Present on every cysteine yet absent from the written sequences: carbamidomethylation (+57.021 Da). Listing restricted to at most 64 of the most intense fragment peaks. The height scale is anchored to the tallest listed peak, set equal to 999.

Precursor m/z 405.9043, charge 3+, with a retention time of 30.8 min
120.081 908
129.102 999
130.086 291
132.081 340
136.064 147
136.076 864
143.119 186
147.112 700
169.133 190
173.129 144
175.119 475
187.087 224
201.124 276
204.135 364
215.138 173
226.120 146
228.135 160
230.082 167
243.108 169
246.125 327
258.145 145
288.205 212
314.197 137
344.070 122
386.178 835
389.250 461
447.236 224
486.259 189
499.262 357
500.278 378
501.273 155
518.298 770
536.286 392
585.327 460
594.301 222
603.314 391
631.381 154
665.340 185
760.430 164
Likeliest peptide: KEVEVIETIR [secure, 99%]
PTMs: none
Precursor mass error: +3.3 ppm
Matched intensity: 26%
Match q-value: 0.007
Measured neutral mass: 1214.691 Da
Peak identities:
y1 175.119
y2 288.205
y3 389.250
y4 518.298
y5 631.381
b2 258.145
b4 486.259
b5 585.327
y4-H2O 500.278
y4-NH3 501.273

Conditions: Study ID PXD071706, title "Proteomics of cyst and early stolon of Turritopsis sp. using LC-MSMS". Experimental condition: organism: Turritopsis sp; material: early stolon; treatment: mechanical injury. Digest: trypsin. The mass spectrometer used was LTQ Orbitrap, with HCD as the fragmentation method.